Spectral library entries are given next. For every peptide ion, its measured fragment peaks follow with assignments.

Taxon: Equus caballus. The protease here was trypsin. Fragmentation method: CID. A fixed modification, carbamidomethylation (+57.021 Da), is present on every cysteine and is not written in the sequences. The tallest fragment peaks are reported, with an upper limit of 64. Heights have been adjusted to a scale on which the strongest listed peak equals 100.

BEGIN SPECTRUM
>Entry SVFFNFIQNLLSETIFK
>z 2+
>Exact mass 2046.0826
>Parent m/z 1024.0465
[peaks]
60.043 11% <a1>;
70.064 26%;
72.080 37% <imm V>;
74.059 9% <imm T>;
84.043 7% <imm E-H2O>;
84.080 12% <imm K-NH3>;
86.096 100% <imm L/I>;
102.054 10% <imm E>;
104.051 11%;
110.070 9%;
120.081 34% <imm F>;
129.102 18% <y1-H2O>;
136.074 12%;
138.054 10%;
147.111 11% <y1>;
159.091 16%;
187.108 12% <b2>;
203.106 8%;
204.087 14%;
262.118 10% <internal FN>;
334.174 19% <b3>;
508.311 16% <y4>;
532.307 7%;
554.285 9%;
724.379 10% <y6>;
725.320 9% <b6-NH3>;
730.397 7%;
743.348 6%;
810.673 11%;
837.471 8% <y7>;
872.069 7%;
930.994 11% <y15++>;
993.891 6%;
1006.536 7%;
1014.458 6%;
1015.045 7% <precursor-H2O++>;
1015.519 6% <precursor-NH3++>;
1016.043 8%;
1035.038 23%;
1036.533 13%;
1037.563 6%;
1053.125 6%;
1060.550 10%;
1064.601 10% <y9>;
1064.870 6%;
1065.619 6%;
1079.566 20%;
1079.902 7%;
1080.221 7%;
1094.585 9%;
1114.573 10%;
1119.640 6%;
1123.199 8%;
1154.607 10%;
1166.958 7%;
1169.767 6%;
1191.099 6%;
1191.510 7%;
1192.167 7%;
1192.656 14% <y10>;
1223.409 7%;
1305.734 14% <y11>;
1317.614 8%;
1452.805 7% <y12>
END SPECTRUM
Probability: 99%